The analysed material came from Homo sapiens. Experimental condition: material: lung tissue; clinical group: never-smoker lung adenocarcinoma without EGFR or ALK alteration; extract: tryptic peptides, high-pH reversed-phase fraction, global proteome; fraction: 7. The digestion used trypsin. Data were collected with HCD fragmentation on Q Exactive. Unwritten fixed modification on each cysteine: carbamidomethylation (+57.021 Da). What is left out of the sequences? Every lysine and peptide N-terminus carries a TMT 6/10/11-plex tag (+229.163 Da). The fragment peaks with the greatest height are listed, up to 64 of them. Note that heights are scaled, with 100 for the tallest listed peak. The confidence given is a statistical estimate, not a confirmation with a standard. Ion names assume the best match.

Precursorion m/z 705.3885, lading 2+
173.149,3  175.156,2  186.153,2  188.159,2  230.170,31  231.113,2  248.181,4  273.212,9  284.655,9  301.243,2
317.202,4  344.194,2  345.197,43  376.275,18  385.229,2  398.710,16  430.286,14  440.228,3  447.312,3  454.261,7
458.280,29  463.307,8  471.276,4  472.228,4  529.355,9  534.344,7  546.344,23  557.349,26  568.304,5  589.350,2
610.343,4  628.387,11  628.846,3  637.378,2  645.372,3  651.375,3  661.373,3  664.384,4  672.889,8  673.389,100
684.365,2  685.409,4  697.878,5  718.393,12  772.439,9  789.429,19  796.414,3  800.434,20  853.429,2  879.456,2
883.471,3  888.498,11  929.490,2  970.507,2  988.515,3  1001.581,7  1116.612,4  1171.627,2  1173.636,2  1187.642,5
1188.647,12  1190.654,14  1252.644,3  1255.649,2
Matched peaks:
376.275: y1
463.307: y2
610.343: y3
853.429: y6
345.197: b1
458.280: b2
557.349: b3
628.387: b4
685.409: b5
800.434: b6
546.344: y3-CH4SO
661.373: y4-CH4SO
718.393: y5-CH4SO
789.429: y6-CH4SO
888.498: y7-CH4SO
1001.581: y8-CH4SO
883.471: b7-CH4SO
970.507: b8-CH4SO
317.202: a1
430.286: a2
529.355: a3
772.439: a6
673.389: prec-CH4SO++
230.170: tag ion
Likeliest peptide: DIVAGDM(ox)SK
Probability: 99%
Theoretical neutral mass: 1408.7638 Da | Intensity explained: 71% | From protein: Lymphocyte-specific protein 1 (LSP1, P33241) | Location: 285-293 | Measured neutral mass: 1408.762 Da | Order not shown by the fragments: none